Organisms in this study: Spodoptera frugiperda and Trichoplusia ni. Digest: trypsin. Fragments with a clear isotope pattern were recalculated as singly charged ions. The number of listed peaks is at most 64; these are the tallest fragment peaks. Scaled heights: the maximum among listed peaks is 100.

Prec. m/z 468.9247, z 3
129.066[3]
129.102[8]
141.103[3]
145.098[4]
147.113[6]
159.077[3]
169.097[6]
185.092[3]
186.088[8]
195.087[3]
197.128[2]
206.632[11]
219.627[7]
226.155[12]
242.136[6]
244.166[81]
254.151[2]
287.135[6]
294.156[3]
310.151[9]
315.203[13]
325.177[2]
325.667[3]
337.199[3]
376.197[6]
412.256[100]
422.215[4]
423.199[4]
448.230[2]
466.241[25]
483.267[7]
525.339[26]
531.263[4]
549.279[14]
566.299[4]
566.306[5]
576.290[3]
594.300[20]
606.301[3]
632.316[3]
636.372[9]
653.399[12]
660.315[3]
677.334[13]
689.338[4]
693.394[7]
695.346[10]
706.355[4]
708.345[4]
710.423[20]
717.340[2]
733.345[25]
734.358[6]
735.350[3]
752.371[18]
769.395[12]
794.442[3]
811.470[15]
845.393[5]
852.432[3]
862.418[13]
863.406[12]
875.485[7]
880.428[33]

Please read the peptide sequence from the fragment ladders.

At charge 3+, a precursor m/z of 468.9247 gives a neutral mass of 1403.752 Da.

y series from the C-terminal end, starting value H2O + H+ (19.018):
y1 147.113: +128.095 = K
y2 244.166: +97.053 = P
y3 315.203: +71.037 = A
y4 412.256: +97.053 = P
y5 525.339: +113.083 = L/I
y6 653.399: +128.060 = Q
y7 710.423: +57.024 = G
y8 811.470: +101.047 = T
Remainder from the last y ion to MH+: 593.29 = an unresolved gap

b series (read from the N-terminus; start 1.007, a proton):
b? 310.151: +309.144 = an unresolved gap
b? 466.241: +156.090 = perhaps R, or G + V (order unknown)
b? 594.300: +128.059 = Q
b? 695.346: +101.046 = T
b? 752.371: +57.025 = G
b? 880.428: +128.057 = Q

What the steps support is [309.144 Da][156.090 Da]QTGQLPAPK; they leave the rest open. L is written for L/I.

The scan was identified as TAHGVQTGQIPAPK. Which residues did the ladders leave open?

309.144 Da is TAH, whose residues add up to 309.144.
156.090 Da is GV, whose residues add up to 156.090.
Total: 1403.752 Da calculated, 1403.752 Da from the precursor.

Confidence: almost certain
What each peak is: y1-H2O+ at 129.10; int. PA-CO at 141.10; a2+ at 145.10; y1+ at 147.11; int. TG at 159.08; int. PA at 169.10; int. GQ at 186.09; int. HG at 195.09; y4++ at 206.63; y2-H2O+ at 226.16; y2+ at 244.17; int. QTG at 287.14; int. HGV at 294.16; b3+ at 310.15; y3+ at 315.20; y4+ at 412.26; int. HGVQ at 422.22; b5-H2O+ at 448.23; b5+ at 466.24; y5+ at 525.34; a6+ at 566.31; b6-H2O+ at 576.29; b6+ at 594.30; y6-NH3+ at 636.37; y6+ at 653.40; b7-H2O+ at 677.33; y7-NH3+ at 693.39; b7+ at 695.35; y7+ at 710.42; b8-H2O+ at 734.36; b8+ at 752.37; y8-NH3+ at 794.44; y8+ at 811.47; a9+ at 852.43; b9-H2O+ at 862.42; b9-NH3+ at 863.41; b9+ at 880.43